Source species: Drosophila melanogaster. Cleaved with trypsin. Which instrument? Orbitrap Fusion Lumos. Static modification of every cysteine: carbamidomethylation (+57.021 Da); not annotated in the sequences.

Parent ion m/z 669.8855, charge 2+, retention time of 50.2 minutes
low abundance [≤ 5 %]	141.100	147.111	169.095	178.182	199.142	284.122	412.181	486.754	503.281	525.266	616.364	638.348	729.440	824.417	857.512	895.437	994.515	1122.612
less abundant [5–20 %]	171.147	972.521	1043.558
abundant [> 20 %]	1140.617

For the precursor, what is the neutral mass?
1337.756 Da, i.e. (m/z − 1.00728) × 2.

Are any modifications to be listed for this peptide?
None.

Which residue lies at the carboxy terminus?
Lysine, written K.

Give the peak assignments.
y11	1140.617
y9	972.521
y10	1043.558
a2	171.147
y6	616.364
y5	503.281
y8	857.512
y7	729.440
internal PADQL	525.266
internal PA	169.095
y11-H2O	1122.612
b2	199.142
internal PAD	284.122
internal PADQ	412.181
internal PA-CO	141.100
internal PADQLL	638.348
y1	147.111

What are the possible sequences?
VVPADQLLGEAVK - almost certain

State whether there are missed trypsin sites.
No missed cleavages.